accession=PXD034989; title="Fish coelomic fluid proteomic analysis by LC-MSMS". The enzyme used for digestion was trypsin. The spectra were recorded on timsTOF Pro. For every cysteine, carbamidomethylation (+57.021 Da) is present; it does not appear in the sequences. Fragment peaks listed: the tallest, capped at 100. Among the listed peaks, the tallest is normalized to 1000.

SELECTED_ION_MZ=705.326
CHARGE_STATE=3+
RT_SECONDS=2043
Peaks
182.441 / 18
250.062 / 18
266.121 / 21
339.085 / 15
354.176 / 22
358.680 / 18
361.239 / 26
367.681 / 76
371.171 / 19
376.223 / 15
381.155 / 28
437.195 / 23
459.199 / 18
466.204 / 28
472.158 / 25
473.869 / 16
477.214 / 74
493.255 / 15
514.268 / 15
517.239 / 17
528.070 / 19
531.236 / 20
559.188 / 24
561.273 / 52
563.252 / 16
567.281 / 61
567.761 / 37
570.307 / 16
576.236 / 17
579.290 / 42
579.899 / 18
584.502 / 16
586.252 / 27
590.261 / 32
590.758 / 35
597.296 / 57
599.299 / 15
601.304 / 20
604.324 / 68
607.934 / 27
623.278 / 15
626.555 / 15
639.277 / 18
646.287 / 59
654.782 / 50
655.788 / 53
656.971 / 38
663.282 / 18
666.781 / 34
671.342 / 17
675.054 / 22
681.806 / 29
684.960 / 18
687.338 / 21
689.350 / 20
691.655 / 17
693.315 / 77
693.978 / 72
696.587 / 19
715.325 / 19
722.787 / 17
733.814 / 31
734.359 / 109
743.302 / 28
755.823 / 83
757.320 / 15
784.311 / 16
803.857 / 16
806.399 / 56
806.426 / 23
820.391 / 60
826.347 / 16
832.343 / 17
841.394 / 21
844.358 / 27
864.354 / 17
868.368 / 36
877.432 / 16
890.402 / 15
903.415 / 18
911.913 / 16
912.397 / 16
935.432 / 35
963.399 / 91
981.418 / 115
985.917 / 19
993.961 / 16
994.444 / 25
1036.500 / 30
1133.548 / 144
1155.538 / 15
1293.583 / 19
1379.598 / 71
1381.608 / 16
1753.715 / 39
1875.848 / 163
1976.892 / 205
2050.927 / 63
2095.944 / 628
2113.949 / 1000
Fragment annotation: 358.680 is b_7-H2O 2+ | 361.239 is y_3 | 367.681 is b_7 2+ | 472.158 is int. SHSC | 567.281 is y_10 2+ | 579.290 is b_6-H2O | 590.261 is b_11 2+ | 590.758 is b_11 2+ 13C | 597.296 is b_6 | 604.324 is y_5 | 654.782 is b_12 2+ | 681.806 is y_12-H2O 2+ | 734.359 is b_7 | 755.823 is b_14 2+ | 806.399 is y_7 | 868.368 is b_16-H2O 2+ | 935.432 is y_8 | 963.399 is b_9-H2O | 981.418 is b_9 | 1036.500 is y_9 | 1133.548 is y_10 | 1293.583 is y_11 | 1379.598 is b_13 | 1753.715 is b_16 | 1875.848 is y_17 | 1976.892 is y_18 | 2113.949 is precursor
Matches:
1. HTALSSHSCPTEAMNELTK (0.99)
Elemental formula: C86H140N26O32S2 | Calculated monoisotopic mass: 2112.9568 Da | Intensity explained: 53% | Bonds covered: 12 of 18 | Stretches of unproven order: A3-S6, N15-E16, L17-K19